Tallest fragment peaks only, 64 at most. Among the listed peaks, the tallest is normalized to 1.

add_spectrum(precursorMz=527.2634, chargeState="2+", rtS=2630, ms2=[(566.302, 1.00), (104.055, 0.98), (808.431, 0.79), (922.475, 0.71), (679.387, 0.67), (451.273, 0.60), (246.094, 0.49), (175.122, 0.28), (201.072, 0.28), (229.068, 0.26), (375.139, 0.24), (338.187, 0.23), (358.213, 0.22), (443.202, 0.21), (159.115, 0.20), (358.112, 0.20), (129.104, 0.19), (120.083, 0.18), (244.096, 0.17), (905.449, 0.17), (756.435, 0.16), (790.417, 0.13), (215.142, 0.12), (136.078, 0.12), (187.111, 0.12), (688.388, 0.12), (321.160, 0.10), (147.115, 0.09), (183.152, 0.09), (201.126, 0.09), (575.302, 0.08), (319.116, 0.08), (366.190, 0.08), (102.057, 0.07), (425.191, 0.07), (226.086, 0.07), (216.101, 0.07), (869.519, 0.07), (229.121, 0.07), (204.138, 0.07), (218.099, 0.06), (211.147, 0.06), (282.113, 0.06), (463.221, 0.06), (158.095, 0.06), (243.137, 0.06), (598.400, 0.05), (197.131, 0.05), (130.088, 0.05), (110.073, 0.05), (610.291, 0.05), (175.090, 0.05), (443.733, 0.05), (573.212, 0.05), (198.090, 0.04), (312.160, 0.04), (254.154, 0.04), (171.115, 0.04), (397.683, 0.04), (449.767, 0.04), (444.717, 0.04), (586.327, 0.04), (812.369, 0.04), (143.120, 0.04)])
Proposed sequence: MNELDLYR - high
Mods: none
Molecular formula: C45H72N12O15S
Theoretical neutral mass: 1052.4961 Da
Mass error: +15.3 ppm
Intensity explained: 70%
Backbone bonds with an ion: 7 of 7
Protein's organism: Brochothrix thermosphacta
Precursor neutral mass: 1052.512 Da
Peak identities: 102.057 immonium E, 104.055 immonium M, 136.078 immonium Y, 158.095 y1-NH3, 175.122 y1, 201.126 int LD-CO, 215.142 int EL-CO, 216.101 int NE-CO, 218.099 a2, 226.086 int NE-H2O, 229.068 b2-NH3, 229.121 int LD, 243.137 int EL, 244.096 int NE, 246.094 b2, 321.160 y2-NH3, 338.187 y2, 358.112 b3-NH3, 375.139 b3, 451.273 y3, 566.302 y4, 679.387 y5, 790.417 y6-H2O, 808.431 y6, 905.449 y7-NH3, 922.475 y7

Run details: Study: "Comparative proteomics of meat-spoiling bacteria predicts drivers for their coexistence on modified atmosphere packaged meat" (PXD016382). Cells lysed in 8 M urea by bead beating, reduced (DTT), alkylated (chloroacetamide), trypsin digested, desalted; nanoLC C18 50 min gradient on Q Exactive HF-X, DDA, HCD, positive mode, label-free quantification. Sample details: material: bacterial cells; medium: meat simulation medium; time: exponential growth phase. The proteins underwent trypsin digestion. Note that the data were acquired on Q Exactive HF-X with HCD fragmentation.